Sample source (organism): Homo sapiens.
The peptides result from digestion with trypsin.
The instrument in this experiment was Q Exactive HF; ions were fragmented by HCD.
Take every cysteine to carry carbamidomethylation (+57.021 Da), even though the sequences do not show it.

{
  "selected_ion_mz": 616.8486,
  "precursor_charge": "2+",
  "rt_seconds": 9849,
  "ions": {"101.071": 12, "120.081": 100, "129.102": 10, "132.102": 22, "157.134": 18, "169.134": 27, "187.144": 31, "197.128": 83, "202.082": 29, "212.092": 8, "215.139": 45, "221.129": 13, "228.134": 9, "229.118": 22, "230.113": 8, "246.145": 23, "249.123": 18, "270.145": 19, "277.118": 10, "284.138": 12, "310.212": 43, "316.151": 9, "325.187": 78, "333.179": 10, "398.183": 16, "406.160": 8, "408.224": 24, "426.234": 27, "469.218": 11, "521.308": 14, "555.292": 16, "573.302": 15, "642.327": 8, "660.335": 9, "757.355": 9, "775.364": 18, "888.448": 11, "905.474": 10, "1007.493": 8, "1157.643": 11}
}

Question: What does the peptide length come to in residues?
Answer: It contains 11 residues.

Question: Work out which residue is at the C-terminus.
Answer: The residue is leucine or isoleucine (L/I).

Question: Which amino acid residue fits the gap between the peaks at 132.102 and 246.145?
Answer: Observed 114.043, residue mass 114.043, matched to asparagine (N).

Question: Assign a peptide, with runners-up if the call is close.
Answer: ITIPVQTFSNL [0.99]

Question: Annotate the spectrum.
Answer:
- Q immonium, 101.071
- F immonium, 120.081
- y1, 132.102
- a2, 187.144
- b2-H2O, 197.128
- int(SN), 202.082
- b2, 215.139
- int(TF-CO), 221.129
- y2-H2O, 228.134
- y2-NH3, 229.118
- int(QT), 230.113
- y2, 246.145
- int(TF), 249.123
- b3-H2O, 310.212
- y3-NH3, 316.151
- int(PVQ), 325.187
- y3, 333.179
- int(PVQT), 426.234
- int(PVQTF), 573.302
- int(PVQTFS), 660.335
- y8-NH3, 888.448
- y8, 905.474

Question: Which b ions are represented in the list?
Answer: b2.